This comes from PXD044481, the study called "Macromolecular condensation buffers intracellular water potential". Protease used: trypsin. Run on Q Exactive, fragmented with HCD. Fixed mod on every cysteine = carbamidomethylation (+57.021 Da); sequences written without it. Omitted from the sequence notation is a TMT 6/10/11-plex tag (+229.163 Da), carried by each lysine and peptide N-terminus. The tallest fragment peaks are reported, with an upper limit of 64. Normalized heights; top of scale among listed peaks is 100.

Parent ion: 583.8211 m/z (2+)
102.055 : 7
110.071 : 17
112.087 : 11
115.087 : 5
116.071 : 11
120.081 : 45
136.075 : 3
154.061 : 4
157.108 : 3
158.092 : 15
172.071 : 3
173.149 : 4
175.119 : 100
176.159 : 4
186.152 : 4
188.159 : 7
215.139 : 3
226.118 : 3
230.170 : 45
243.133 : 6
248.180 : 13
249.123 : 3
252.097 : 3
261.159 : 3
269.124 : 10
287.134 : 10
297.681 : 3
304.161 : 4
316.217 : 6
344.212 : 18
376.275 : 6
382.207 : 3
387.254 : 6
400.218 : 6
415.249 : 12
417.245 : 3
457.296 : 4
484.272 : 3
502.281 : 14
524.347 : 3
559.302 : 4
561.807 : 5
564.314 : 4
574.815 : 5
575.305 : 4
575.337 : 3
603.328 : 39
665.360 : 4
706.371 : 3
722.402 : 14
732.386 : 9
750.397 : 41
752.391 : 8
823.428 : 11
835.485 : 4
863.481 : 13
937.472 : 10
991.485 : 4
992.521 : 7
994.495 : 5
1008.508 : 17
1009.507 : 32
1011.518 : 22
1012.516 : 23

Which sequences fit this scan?
NASTFLER (very high)

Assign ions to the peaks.
175.119 = y(1), 304.161 = y(2), 417.245 = y(3), 564.314 = y(4), 665.360 = y(5), 752.391 = y(6), 823.428 = y(7), 344.212 = b(1), 415.249 = b(2), 502.281 = b(3), 603.328 = b(4), 750.397 = b(5), 863.481 = b(6), 992.521 = b(7), 157.108 = y(1)-H2O, 158.092 = y(1)-NH3, 287.134 = y(2)-NH3, 400.218 = y(3)-NH3, 484.272 = b(3)-H2O, 732.386 = b(5)-H2O, 316.217 = a(1), 387.254 = a(2), 575.337 = a(4), 722.402 = a(5), 835.485 = a(6), 574.815 = p-H2O²⁺, 575.305 = p-NH3²⁺, 215.139 = internal LE-CO, 243.133 = internal LE, 249.123 = internal TF, 261.159 = internal FL, 102.055 = immonium E, 112.087 = immonium R-NH3, 120.081 = immonium F, 230.170 = tag ion

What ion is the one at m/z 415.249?
Peak at m/z 415.249, assigned b(2): the first 2 residues (NA), charge 1+.

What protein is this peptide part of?
Leucine zipper protein 1 (Luzp1, Q8R4U7), residues 231 to 238.

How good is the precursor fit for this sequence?
Referenced to the computed m/z of 583.8220, the error is -1.5 ppm.